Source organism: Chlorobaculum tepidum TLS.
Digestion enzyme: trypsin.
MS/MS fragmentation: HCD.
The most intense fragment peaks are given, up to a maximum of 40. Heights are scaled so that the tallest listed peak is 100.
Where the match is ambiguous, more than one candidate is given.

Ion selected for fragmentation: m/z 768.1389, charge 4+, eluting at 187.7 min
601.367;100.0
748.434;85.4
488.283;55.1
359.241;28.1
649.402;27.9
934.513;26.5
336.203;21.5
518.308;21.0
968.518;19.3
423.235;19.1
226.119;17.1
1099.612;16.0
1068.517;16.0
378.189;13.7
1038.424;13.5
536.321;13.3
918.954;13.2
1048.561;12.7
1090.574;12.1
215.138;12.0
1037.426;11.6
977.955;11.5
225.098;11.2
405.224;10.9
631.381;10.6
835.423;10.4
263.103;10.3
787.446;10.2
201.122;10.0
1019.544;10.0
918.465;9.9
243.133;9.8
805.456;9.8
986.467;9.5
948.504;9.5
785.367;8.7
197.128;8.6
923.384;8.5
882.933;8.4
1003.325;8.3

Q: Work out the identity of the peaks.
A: int(SI) (201.122) | int(IE-CO) (215.138) | int(HS) (225.098) | int(IE) (243.133) | b3 (336.203) | y3 (359.241) | b4-H2O (405.224) | b4 (423.235) | y4 (488.283) | b5-H2O (518.308) | b5 (536.321) | y5 (601.367) | b6 (649.402) | y6 (748.434) | b8-H2O (805.456) | b16++ (882.933) | b17++ (918.465) | y7 (934.513) | b9-H2O (968.518) | y8 (1048.561) | b19++ (1068.517) | b10 (1099.612)

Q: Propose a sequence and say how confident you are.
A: VVHSIISSYLPNGHEMAWNWFIEALR, 99%

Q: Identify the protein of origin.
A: Hydrolase, haloacid dehalogenase-like family (CT1315, Q8KCU5), residues 924 to 949.

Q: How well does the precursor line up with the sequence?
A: The m/z should be 768.1405 in theory, so the error is -2.1 ppm.

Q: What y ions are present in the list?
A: y3, y4, y5, y6, y7 and y8.

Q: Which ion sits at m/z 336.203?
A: Identity of m/z 336.203: b3 - the first 3 residues (VVH), charge 1+.